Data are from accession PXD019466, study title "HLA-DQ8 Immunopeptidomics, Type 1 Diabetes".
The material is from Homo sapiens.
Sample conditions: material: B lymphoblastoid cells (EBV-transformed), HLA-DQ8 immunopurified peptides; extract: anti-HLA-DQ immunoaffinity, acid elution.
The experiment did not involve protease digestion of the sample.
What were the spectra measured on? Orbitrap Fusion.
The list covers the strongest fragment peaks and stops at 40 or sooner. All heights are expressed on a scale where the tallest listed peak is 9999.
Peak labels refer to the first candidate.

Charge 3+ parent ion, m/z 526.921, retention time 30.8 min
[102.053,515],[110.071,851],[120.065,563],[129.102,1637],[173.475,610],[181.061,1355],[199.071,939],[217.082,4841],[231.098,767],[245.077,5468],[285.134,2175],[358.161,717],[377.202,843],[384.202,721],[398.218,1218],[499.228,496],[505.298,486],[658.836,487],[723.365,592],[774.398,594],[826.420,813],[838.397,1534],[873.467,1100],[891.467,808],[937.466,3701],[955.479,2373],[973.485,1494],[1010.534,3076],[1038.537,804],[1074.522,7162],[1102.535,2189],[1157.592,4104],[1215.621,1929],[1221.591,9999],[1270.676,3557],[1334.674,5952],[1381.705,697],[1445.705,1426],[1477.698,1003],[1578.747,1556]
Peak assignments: {"y1-H2O": 102.053, "Imm-H": 110.071, "y1": 120.065, "a2": 217.082, "y2-H2O": 231.098, "b2": 245.077, "int. FH": 285.134, "b3": 358.161, "y3": 377.202, "int. FHV": 384.202, "int. IFH": 398.218, "int. FHVD": 499.228, "y4": 505.298, "y11-H2O^2+": 658.836, "y6": 723.365, "y7-CH4SO": 774.398, "y7": 838.397, "y8-CH4SO": 873.467, "y8": 937.466, "y9": 1074.522, "y10-CH4SO": 1157.592, "y10": 1221.591, "y11-CH4SO": 1270.676, "y11": 1334.674, "y12-H2O": 1445.705, "precursor": 1578.747}
Best hit: DEIFHVDM[+15.9949]AKKET (99%)
PTMs: oxidation on M8; Molecular formula: C68H107N17O24S; Calculated mass: 1577.7396 Da; Share of listed intensity explained: 76%; Bond coverage: 9 of 12; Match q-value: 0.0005; From protein: HLA class II histocompatibility antigen, DR alpha chain (HLA-DRA, P01903); Precursor neutral mass: 1577.741 Da; Order not fixed by the main ion series: D1-E2, M8-A9, K11-E12